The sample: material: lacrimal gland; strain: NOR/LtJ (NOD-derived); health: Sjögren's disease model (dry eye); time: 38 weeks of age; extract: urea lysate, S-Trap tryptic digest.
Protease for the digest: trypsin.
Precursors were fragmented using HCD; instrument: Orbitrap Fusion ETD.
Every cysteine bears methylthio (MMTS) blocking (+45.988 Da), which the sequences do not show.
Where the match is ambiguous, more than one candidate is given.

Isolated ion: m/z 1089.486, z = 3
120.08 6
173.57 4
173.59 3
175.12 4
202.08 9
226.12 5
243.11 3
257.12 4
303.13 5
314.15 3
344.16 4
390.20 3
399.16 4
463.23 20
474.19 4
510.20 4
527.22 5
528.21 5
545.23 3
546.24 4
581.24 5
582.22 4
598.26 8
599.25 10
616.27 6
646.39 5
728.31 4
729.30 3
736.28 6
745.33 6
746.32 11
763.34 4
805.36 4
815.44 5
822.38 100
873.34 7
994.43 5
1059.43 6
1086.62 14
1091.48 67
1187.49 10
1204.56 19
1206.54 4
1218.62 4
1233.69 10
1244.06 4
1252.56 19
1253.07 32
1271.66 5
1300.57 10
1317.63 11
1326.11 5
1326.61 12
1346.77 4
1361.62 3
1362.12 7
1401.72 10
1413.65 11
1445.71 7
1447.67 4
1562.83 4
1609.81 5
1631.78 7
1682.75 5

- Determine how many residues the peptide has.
  Its length is 29 residues.

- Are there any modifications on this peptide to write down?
  No, none.

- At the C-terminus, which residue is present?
  R, arginine.

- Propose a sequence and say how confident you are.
  #1 SNTGGQAFPQCVFDHWQILPGDPFDNSSR | 0.99

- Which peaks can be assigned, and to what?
  175.12 (y1+), 463.23 (y4+), 822.38 (y7+), 994.43 (y9+), 1091.48 (y10+), 546.24 (y10++), 1204.56 (y11+), 1317.63 (y12+), 1445.71 (y13+), 1631.78 (y14+), 1252.56 (y21++), 1326.11 (y22++), 1361.62 (y23++), 202.08 (b2+), 303.13 (b3+), 545.23 (b6+), 616.27 (b7+), 763.34 (b8+), 1244.06 (y21-NH3++), 399.16 (b5-H2O+), 527.22 (b6-H2O+), 528.21 (b6-NH3+), 598.26 (b7-H2O+), 599.25 (b7-NH3+), 745.33 (b8-H2O+), 746.32 (b8-NH3+), 226.12 (internal PQ), 243.11 (internal GGQ), 257.12 (internal GQA), 314.15 (internal GGQA), 344.16 (internal TGGQ), 474.19 (internal PQCV), 736.28 (internal PQCVFD), 120.08 (imm F), 1253.07 (y21++ isotope), 1326.61 (y22++ isotope), 1362.12 (y23++ isotope)